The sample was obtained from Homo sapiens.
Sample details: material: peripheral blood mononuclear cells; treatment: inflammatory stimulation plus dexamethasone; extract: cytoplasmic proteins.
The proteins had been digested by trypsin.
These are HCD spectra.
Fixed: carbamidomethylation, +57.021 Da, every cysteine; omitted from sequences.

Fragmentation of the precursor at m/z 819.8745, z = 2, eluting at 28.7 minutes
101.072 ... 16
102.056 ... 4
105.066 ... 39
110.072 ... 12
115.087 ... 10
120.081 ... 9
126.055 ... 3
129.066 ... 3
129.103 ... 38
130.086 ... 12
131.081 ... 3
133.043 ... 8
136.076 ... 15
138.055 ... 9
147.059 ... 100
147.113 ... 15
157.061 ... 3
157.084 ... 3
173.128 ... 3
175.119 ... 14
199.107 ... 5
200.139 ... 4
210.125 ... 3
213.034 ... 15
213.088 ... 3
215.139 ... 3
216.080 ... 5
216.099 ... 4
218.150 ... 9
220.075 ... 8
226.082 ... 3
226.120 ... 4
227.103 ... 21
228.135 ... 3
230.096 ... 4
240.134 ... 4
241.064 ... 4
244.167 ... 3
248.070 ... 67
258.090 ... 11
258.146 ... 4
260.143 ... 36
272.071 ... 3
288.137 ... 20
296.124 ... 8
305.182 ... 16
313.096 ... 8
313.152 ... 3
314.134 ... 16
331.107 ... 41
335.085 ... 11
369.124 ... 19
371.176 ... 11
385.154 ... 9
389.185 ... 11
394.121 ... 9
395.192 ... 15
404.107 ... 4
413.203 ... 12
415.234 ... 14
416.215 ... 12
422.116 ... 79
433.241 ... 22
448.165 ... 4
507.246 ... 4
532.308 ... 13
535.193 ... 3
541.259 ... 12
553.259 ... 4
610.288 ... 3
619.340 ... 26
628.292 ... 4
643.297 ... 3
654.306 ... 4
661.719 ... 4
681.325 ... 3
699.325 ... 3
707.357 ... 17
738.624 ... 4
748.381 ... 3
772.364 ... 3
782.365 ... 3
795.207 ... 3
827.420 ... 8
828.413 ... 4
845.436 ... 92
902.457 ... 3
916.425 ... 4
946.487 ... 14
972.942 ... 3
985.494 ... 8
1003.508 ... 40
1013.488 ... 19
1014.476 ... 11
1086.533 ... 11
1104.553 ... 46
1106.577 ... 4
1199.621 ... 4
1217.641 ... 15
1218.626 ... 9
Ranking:
- [Carbamyl]-SCMLTGTPESVQSAK - 99%
Mods: carbamylation on the N-terminus; Elemental formula: C65H111N19O26S2; Calculated monoisotopic mass: 1637.7389 Da; Share of listed intensity explained: 46%; Bond coverage: 12 of 14; Protein: Far upstream element-binding protein 1 (FUBP1, Q96AE4); Taxon: Homo sapiens; Order taken from the database: S1-M3
Interpreted peaks:
m/z 101.072: immonium Q
m/z 102.056: immonium E
m/z 129.103: y1-H2O
m/z 130.086: y1-NH3
m/z 133.043: immonium C(cam)
m/z 147.113: y1
m/z 200.139: y2-H2O
m/z 218.150: y2
m/z 296.124: int PES-H2O
m/z 305.182: y3
m/z 314.134: int PES
m/z 394.121: a3
m/z 404.107: b3-H2O
m/z 413.203: int PESV
m/z 415.234: y4-H2O
m/z 416.215: y4-NH3
m/z 422.116: b3
m/z 433.241: y4
m/z 532.308: y5
m/z 541.259: int PESVQ
m/z 619.340: y6
m/z 628.292: int PESVQS
m/z 748.381: y7
m/z 827.420: y8-H2O
m/z 828.413: y8-NH3
m/z 845.436: y8
m/z 946.487: y9
m/z 985.494: y10-H2O
m/z 1003.508: y10
m/z 1086.533: y11-H2O
m/z 1104.553: y11
m/z 1199.621: y12-H2O
m/z 1217.641: y12